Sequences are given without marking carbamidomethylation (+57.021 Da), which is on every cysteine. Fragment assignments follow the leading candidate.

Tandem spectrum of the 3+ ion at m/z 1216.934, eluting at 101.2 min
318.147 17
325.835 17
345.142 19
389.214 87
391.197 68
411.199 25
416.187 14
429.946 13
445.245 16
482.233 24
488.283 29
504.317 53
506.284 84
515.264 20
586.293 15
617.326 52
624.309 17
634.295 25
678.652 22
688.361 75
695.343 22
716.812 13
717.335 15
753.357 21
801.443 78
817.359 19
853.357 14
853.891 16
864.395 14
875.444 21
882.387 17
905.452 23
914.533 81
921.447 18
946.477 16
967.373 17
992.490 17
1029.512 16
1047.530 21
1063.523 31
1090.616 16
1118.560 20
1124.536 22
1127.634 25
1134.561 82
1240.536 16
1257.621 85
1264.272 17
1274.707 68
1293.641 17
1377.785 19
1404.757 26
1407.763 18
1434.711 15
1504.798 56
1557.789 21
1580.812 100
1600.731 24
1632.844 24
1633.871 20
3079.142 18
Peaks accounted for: y(4) = 389.214, y(5) = 488.283, y(6) = 617.326, y(7) = 688.361, y(8) = 801.443, y(9) = 914.533, y(11) = 1127.634, y(12) = 1274.707, y(14) = 1504.798, y(15) = 1632.844, y(26)²⁺ = 1257.621, b(4) = 391.197, b(10) = 921.447, b(11) = 992.490, b(12) = 1063.523, b(13) = 1134.561, b(6)-H2O = 515.264, b(7)-H2O = 586.293, internal M(+15.99)AV = 318.147, internal PGAGGA = 411.199
Shortlist:
1) FGVSAAAM(+15.99)AVAAAPGAGGAAAAEEQTEFNVILAEVGANK via the M+1 peak | 55%
2) FGVSAAAM(+15.99)AVAAAPGAGGAAAAEEQ(+0.98)TEFNVILAEVGANK | 15%
The 1 Da shift has two readings: isotope or deamidation.
Observed mass: 3647.780 Da (M+1 peak)

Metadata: The specimen is from Cupriavidus necator H16. Recorded for this sample: strain: H16 (DSM 428); genome: GCA_000009285.2; material: whole cells; setting: chemostat steady state; medium: minimal medium, ammonium limitation (fructose carbon source); dilution rate: 0.20 per hour. Digestion of the proteins employed trypsin. Spectra from Q Exactive HF, fragmentation method HCD.